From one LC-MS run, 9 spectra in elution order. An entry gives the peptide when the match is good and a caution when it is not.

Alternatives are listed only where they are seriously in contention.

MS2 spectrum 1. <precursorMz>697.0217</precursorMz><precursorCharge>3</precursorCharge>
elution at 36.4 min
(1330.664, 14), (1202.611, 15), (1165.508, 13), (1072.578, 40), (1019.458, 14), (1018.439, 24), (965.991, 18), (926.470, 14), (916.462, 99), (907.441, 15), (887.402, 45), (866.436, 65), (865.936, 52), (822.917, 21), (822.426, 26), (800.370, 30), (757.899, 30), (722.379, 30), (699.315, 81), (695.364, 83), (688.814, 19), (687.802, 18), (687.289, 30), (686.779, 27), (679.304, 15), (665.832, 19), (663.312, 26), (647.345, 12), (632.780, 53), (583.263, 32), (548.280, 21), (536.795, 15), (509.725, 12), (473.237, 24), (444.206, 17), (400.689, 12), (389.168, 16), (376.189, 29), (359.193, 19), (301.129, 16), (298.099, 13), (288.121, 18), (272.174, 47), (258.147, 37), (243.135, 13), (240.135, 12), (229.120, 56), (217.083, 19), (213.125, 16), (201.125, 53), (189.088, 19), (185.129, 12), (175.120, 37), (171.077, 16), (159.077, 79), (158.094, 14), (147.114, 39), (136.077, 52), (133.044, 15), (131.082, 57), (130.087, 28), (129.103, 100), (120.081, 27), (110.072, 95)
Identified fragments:
- 147.11: y1+
- 1072.58: y9+
- 536.80: y9++
- 1330.66: y11+
- 665.83: y11++
- 722.38: y12++
- 757.90: y13++
- 822.43: y14++
- 865.94: y15++
- 916.46: y16++
- 965.99: y17++
- 159.08: b2+
- 258.15: b3+
- 359.19: b4+
- 129.10: y1-H2O+
- 130.09: y1-NH3+
- 907.44: y16-H2O++
- 240.14: b3-H2O+
- 131.08: a2+
- 288.12: SEA internal
- 389.17: TSEA internal
- 866.44: y15++ M+1
Suggested sequence: SAVTSEALEEPSQREEAKK - very high
Chemical formula: C86H145N25O35
Mass error: +4.7 ppm
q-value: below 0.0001
Observed mass: 2088.043 Da
Probably mixed in: VEFMSHDASNTR [z=2] - y1+ 175.12, b2+ 229.12, b3+ 376.19, y5+ 548.28, y6+ 663.31, y7+ 800.37, y8+ 887.40, y9+ 1018.44, y10+ 1165.51

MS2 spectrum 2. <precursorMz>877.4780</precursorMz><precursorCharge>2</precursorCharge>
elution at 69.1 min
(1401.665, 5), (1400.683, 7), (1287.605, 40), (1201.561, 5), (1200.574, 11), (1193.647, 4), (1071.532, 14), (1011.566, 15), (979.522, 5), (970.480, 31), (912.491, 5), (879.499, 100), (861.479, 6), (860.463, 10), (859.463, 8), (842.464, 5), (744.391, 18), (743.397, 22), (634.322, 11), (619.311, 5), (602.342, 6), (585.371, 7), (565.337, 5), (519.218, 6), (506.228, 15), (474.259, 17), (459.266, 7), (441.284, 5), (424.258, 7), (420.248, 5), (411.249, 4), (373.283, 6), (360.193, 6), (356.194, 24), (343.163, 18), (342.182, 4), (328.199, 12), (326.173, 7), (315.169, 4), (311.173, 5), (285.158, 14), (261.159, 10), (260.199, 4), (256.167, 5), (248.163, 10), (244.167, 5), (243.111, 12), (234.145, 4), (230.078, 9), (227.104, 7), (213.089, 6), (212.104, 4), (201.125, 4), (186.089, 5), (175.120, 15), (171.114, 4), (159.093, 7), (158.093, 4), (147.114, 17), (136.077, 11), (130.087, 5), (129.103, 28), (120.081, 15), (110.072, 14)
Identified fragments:
- 147.11: y1+
- 248.16: y2+
- 474.26: y4+
- 743.40: y7+
- 842.46: y8+
- 979.52: y9+
- 1193.65: y11+
- 315.17: b3+
- 912.49: b8+
- 1011.57: b9+
- 129.10: y1-H2O+
- 130.09: y1-NH3+
- 110.07: immonium H
- 120.08: immonium F
Suggested sequence: KADFVTLHVPATPETK - high
Chemical formula: C80H128N20O24
Mass error: +0.2 ppm
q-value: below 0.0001
Observed mass: 1752.941 Da
Probably mixed in: IGNAISETPEGFEVHR [z=2] - b2+ 171.11, y1+ 175.12, b3+ 285.16, b4+ 356.19, y3+ 411.25, y8+ 970.48, y9+ 1071.53, y10+ 1200.57, y11+ 1287.61, y12+ 1400.68

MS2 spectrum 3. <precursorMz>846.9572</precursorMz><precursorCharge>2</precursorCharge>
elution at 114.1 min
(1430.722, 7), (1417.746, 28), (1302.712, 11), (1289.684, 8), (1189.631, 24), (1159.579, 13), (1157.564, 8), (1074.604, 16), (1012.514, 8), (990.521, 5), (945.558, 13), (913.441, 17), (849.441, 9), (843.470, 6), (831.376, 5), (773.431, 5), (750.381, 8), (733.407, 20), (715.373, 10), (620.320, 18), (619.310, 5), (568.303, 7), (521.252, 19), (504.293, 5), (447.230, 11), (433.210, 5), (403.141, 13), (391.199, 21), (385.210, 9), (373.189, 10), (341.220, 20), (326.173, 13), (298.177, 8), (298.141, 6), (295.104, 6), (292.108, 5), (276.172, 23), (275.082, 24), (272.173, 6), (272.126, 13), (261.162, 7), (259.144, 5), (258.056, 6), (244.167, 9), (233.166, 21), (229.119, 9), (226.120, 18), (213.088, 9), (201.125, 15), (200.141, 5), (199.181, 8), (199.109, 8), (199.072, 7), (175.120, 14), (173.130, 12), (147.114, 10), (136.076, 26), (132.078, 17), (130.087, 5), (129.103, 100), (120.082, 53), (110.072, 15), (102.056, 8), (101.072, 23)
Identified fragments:
- 175.12: y1+
- 521.25: y5+
- 620.32: y6+
- 733.41: y7+
- 945.56: y9+
- 1074.60: y10+
- 1189.63: y11+
- 1302.71: y12+
- 276.17: b2+
- 391.20: b3+
- 619.31: b5+
- 1417.75: b13+
- 259.14: b2-NH3+
- 373.19: b3-H2O+
- 102.06: immonium E
- 120.08: immonium F
Suggested sequence: FKDIDEVLLVGGMTR - very high
Chemical formula: C75H125N19O23S
Mass error: +4.8 ppm
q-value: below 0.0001
Observed mass: 1691.900 Da

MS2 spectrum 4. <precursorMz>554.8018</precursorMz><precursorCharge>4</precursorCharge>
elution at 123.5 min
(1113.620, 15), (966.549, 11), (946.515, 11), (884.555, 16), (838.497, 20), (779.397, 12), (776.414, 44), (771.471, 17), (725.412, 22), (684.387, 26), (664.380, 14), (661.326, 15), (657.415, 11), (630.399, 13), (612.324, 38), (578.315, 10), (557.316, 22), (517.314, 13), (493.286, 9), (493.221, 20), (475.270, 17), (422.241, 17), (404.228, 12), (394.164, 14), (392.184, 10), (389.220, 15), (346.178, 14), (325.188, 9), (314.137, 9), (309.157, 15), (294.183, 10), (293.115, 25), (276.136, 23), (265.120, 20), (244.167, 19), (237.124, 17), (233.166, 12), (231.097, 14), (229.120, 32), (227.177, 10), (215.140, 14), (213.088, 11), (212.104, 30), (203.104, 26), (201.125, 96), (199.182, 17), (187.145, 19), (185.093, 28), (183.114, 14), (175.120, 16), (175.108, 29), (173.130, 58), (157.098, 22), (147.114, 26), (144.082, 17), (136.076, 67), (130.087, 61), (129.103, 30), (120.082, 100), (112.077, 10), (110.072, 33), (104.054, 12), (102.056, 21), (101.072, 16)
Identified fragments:
- 147.11: y1+
- 294.18: y2+
- 578.32: y4+
- 776.41: y6+
- 946.52: y8+
- 684.39: y12++
- 201.13: b2+
- 129.10: y1-H2O+
- 130.09: y1-NH3+
- 183.11: b2-H2O+
- 346.18: b3-H2O+
- 173.13: a2+
- 157.10: SP-CO internal
- 185.09: SP internal
- 212.10: PN internal
- 229.12: EV internal
- 237.12: TY-CO internal
- 265.12: TY internal
- 293.12: YE internal
- 309.16: PPN internal
- 325.19: PNI internal
- 392.18: YEV internal
- 394.16: TYE internal
- 422.24: PPNI internal
- 102.06: immonium E
- 110.07: immonium H
- 120.08: immonium F
- 136.08: immonium Y
Suggested sequence: VTYEVIGSPPNIAVPTHFFK - high
Chemical formula: C106H158N24O28
Mass error: +4.7 ppm
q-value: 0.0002
Observed mass: 2215.178 Da

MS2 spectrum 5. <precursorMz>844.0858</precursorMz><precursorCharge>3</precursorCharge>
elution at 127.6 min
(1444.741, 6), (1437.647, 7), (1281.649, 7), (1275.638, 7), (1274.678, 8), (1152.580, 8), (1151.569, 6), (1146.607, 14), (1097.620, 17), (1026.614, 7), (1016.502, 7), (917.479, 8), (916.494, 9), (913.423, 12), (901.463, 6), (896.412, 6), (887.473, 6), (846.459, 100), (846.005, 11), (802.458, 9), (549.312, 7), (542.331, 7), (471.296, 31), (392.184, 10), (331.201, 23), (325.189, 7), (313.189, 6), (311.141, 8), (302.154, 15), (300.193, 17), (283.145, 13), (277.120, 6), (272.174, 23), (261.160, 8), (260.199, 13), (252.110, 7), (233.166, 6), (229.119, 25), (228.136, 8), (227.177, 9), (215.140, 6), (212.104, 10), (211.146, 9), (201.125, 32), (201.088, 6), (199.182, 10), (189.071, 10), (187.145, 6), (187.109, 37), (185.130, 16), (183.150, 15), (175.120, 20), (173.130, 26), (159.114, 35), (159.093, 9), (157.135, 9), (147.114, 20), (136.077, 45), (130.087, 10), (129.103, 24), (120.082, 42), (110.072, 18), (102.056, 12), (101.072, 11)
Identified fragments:
- 147.11: y1+
- 260.20: y2+
- 471.30: y4+
- 542.33: y5+
- 802.46: y7+
- 916.49: y8+
- 1281.65: y11+
- 187.11: b2+
- 300.19: b3+
- 913.42: b16++
- 129.10: y1-H2O+
- 130.09: y1-NH3+
- 159.11: a2+
- 325.19: PNL internal
- 102.06: immonium E
- 110.07: immonium H
- 120.08: immonium F
- 136.08: immonium Y
Suggested sequence: SVLAEFEEMNVEHVNPYAPNLK - high
Chemical formula: C113H172N28O36S
Mass error: +5.8 ppm
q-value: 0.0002
Observed mass: 2529.236 Da

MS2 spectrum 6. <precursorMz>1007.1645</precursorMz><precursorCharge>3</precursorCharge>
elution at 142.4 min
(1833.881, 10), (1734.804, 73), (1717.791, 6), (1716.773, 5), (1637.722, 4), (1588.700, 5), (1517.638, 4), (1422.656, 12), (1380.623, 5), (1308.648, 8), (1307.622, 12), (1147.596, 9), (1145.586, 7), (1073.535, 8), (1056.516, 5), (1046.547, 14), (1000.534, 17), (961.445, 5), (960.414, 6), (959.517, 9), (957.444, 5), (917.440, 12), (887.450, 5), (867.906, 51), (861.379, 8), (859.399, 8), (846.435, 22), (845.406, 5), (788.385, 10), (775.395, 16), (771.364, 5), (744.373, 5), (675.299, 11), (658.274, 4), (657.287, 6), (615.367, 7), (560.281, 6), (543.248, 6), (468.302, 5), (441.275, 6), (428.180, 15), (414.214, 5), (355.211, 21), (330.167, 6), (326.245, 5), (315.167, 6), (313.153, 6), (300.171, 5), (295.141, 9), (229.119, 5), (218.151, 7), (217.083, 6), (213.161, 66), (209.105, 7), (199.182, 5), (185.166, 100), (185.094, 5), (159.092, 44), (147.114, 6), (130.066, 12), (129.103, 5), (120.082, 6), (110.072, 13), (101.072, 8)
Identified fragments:
- 147.11: y1+
- 218.15: y2+
- 355.21: y3+
- 615.37: y5+
- 775.40: y6+
- 846.44: y7+
- 959.52: y8+
- 1046.55: y9+
- 1147.60: y10+
- 1307.62: y11+
- 1422.66: y12+
- 1734.80: y15+
- 867.91: y15++
- 1833.88: y16+
- 917.44: y16++
- 213.16: b2+
- 326.25: b3+
- 441.28: b4+
- 887.45: b9+
- 1000.53: b10+
- 129.10: y1-H2O+
- 1717.79: y15-NH3+
- 859.40: y15-NH3++
- 185.17: a2+
- 185.09: PS internal
- 209.11: HA internal
- 217.08: DT internal
- 229.12: LD internal
- 295.14: PSQ-H2O internal
- 300.17: LW internal
- 313.15: PSQ internal
- 315.17: SNL internal
- 330.17: LDT internal
- 414.21: NLW internal
- 428.18: PSQD internal
- 101.07: immonium Q
- 110.07: immonium H
- 120.08: immonium F
- 159.09: immonium W
Suggested sequence: VILDTGSSNLWVPSQDC[+57.0215]TSLAC[+57.0215]FLHAK - very high
Chemical formula: C132H207N35O42S2
Mass error: +4.5 ppm
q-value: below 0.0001
Observed mass: 3018.472 Da

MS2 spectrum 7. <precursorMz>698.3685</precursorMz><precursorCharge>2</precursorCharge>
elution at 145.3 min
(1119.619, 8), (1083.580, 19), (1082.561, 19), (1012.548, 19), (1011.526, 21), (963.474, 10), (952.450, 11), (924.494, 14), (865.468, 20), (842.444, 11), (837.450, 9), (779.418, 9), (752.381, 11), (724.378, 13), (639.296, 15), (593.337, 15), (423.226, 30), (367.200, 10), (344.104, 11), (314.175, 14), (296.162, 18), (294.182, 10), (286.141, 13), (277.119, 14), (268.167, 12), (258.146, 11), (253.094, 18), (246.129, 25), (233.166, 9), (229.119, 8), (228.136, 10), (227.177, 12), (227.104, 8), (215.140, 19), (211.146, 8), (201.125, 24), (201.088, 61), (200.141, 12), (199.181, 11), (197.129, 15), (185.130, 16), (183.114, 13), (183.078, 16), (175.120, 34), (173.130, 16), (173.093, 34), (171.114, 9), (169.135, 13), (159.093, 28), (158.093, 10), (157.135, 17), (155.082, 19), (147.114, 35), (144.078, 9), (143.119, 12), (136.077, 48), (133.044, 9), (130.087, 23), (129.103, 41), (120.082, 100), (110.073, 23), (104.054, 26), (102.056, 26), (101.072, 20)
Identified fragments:
- 147.11: y1+
- 423.23: y3+
- 593.34: y5+
- 724.38: y6+
- 837.45: y7+
- 924.49: y8+
- 1011.53: y9+
- 1082.56: y10+
- 201.09: b2+
- 314.18: b3+
- 129.10: y1-H2O+
- 130.09: y1-NH3+
- 258.15: y2-H2O+
- 183.08: b2-H2O+
- 296.16: b3-H2O+
- 367.20: b4-H2O+
- 102.06: a1+
- 173.09: a2+
- 143.12: GI-CO internal
- 157.14: AL-CO internal
- 171.11: GI internal
- 173.13: SL-CO internal
- 183.11: SL-H2O internal
- 185.13: AL internal
- 201.13: SL internal
- 277.12: FE internal
- 104.05: immonium M
- 120.08: immonium F
Suggested sequence: EALASSLMGIFEK - very high
Chemical formula: C62H102N14O20S
Mass error: +7.8 ppm
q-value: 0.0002
Observed mass: 1394.722 Da

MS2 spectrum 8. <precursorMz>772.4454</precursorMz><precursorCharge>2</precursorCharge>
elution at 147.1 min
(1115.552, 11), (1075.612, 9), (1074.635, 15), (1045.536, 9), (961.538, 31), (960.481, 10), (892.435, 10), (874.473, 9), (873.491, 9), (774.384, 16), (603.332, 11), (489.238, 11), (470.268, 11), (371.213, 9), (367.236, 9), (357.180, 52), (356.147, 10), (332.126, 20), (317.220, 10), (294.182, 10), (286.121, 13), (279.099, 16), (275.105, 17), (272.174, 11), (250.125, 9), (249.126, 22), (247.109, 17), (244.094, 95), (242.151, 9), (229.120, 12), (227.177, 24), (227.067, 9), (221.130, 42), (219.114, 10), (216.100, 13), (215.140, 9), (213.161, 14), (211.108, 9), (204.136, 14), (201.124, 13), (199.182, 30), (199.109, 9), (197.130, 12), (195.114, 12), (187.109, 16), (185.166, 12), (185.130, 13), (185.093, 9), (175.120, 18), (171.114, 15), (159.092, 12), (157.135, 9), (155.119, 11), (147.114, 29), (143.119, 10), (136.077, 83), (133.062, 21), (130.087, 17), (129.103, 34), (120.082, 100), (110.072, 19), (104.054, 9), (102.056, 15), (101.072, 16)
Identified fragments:
- 147.11: y1+
- 961.54: y8+
- 1074.64: y9+
- 244.09: b2+
- 357.18: b3+
- 470.27: b4+
- 129.10: y1-H2O+
- 130.09: y1-NH3+
- 227.07: b2-NH3+
- 216.10: a2+
- 489.24: PYLD internal
- 101.07: immonium Q
- 136.08: immonium Y
Suggested sequence: DQLILPYLDVNLK - high
Chemical formula: C72H118N16O21
Mass error: +6.8 ppm
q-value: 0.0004
Observed mass: 1542.876 Da

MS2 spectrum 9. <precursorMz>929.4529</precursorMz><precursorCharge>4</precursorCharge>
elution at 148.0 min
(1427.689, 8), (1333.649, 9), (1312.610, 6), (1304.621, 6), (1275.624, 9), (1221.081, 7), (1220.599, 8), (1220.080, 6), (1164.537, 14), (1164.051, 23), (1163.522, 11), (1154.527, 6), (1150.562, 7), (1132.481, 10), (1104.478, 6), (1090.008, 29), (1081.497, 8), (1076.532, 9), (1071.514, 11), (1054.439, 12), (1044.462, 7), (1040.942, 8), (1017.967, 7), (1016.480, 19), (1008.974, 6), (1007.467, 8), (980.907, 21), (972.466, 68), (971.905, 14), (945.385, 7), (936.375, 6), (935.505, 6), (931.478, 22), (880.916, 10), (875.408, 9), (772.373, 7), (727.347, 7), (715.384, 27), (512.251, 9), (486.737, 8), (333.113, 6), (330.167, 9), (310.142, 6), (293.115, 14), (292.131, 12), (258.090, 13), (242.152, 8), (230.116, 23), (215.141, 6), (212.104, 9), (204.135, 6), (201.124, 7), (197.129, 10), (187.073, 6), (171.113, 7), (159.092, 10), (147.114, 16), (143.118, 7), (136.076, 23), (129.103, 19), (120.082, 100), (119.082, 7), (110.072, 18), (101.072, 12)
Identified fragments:
- 147.11: y1+
- 204.14: y2+
- 715.38: y6+
- 875.41: y7+
- 972.47: y8+
- 486.74: y8++
- 1071.51: y9+
- 512.25: b9++
- 1017.97: b20++
- 129.10: y1-H2O+
- 330.17: b6-NH3++
- 1076.53: b10-H2O+
- 1008.97: b20-H2O++
- 101.07: immonium Q
- 110.07: immonium H
- 120.08: immonium F
- 159.09: immonium W
Suggested sequence: HDRPGLLSM[+15.9949]ANAGPNTNGSQFFITTVPC[+57.0215]PWLDGK - low
Observed mass: 3713.782 Da

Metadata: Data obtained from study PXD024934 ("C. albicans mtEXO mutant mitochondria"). Species of origin: Candida albicans. The sample: material: isolated mitochondria; extract: FASP trypsin digest. Digestion of the proteins employed trypsin. The peptide ions were fragmented by HCD; the mass spectrometer was LTQ Orbitrap Elite.